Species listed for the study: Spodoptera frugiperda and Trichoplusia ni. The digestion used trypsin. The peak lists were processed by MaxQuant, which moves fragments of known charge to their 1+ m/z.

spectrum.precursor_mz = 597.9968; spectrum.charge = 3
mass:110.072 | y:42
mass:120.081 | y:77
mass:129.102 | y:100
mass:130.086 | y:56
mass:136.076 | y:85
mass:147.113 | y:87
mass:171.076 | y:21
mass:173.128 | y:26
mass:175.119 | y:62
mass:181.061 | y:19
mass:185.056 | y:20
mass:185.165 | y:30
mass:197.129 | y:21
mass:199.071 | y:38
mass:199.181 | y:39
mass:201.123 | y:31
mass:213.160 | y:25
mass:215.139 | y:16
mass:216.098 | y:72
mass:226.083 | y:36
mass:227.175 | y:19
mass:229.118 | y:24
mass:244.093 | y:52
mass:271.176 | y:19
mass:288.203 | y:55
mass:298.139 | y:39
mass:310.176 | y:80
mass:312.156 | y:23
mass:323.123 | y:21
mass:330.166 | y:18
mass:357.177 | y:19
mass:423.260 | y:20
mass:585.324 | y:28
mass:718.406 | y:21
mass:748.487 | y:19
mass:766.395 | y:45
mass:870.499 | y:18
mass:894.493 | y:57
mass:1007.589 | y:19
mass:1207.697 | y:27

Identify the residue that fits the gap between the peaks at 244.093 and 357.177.
Observed difference: 113.084. Matching residue: leucine or isoleucine (L/I). Residue mass: 113.084.

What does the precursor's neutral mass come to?
1790.969 Da, which is the difference m/z − 1.00728 multiplied by 3.

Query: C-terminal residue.
Residue: lysine (K).

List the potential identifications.
NELLDTVIKDEVLYK
Match confidence: very strong

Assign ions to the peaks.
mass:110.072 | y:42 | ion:none
mass:120.081 | y:77 | ion:none
mass:129.102 | y:100 | ion:y1-H2O
mass:130.086 | y:56 | ion:y1-NH3
mass:136.076 | y:85 | ion:immonium Y
mass:147.113 | y:87 | ion:y1
mass:171.076 | y:21 | ion:none
mass:173.128 | y:26 | ion:internal TV-CO
mass:175.119 | y:62 | ion:none
mass:181.061 | y:19 | ion:none
mass:185.056 | y:20 | ion:none
mass:185.165 | y:30 | ion:internal VI-CO
mass:197.129 | y:21 | ion:none
mass:199.071 | y:38 | ion:none
mass:199.181 | y:39 | ion:internal LL-CO
mass:201.123 | y:31 | ion:internal TV
mass:213.160 | y:25 | ion:internal VI
mass:215.139 | y:16 | ion:none
mass:216.098 | y:72 | ion:a2
mass:226.083 | y:36 | ion:b2-H2O
mass:227.175 | y:19 | ion:internal LL
mass:229.118 | y:24 | ion:internal LD
mass:244.093 | y:52 | ion:b2
mass:271.176 | y:19 | ion:none
mass:288.203 | y:55 | ion:none
mass:298.139 | y:39 | ion:none
mass:310.176 | y:80 | ion:y2
mass:312.156 | y:23 | ion:internal LDT-H2O
mass:323.123 | y:21 | ion:none
mass:330.166 | y:18 | ion:internal LDT
mass:357.177 | y:19 | ion:b3
mass:423.260 | y:20 | ion:y3
mass:585.324 | y:28 | ion:none
mass:718.406 | y:21 | ion:y12++
mass:748.487 | y:19 | ion:none
mass:766.395 | y:45 | ion:y6
mass:870.499 | y:18 | ion:none
mass:894.493 | y:57 | ion:y7
mass:1007.589 | y:19 | ion:none
mass:1207.697 | y:27 | ion:y10